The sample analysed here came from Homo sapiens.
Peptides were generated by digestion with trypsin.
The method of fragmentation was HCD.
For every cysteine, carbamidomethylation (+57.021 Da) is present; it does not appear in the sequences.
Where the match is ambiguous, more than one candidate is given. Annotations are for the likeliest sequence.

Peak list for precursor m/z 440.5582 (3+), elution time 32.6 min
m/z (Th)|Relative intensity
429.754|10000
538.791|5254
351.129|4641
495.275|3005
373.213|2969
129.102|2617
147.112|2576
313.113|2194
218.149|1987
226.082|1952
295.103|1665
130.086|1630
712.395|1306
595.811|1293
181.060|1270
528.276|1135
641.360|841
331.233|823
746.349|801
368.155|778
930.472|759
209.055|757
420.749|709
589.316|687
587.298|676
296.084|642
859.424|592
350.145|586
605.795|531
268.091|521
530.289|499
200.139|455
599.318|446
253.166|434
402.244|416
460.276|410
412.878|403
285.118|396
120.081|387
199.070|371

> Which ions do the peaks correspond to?
147.112 y1 +K | 218.149 y2 +A | 331.233 y3 +I | 460.276 y4 +E | 589.316 y5 +E | 373.213 y6²⁺ +R | 429.754 y7²⁺ +L | 495.275 y8²⁺ +M | 538.791 y9²⁺ +S | 595.811 y10²⁺ +N | 129.102 y1-H2O | 130.086 y1-NH3 | 200.139 y2-H2O | 420.749 y7-H2O²⁺ | 587.298 y10-NH3²⁺ | 226.082 b2-H2O | 313.113 b3-H2O | 528.276 LREE internal

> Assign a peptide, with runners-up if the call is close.
ENSMLREEIAK, confident

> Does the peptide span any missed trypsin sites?
1 missed, following R6.

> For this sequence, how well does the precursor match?
Compared with the calculated m/z (440.5590), the error amounts to -1.8 ppm.

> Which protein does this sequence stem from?
POTE ankyrin domain family member B2 (POTEB2, H3BUK9), residues 488 to 498 (not unique: other genes encoding it, 1).

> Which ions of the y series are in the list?
y1, y2, y3, y4, y5, y6, y7, y8, y9 and y10.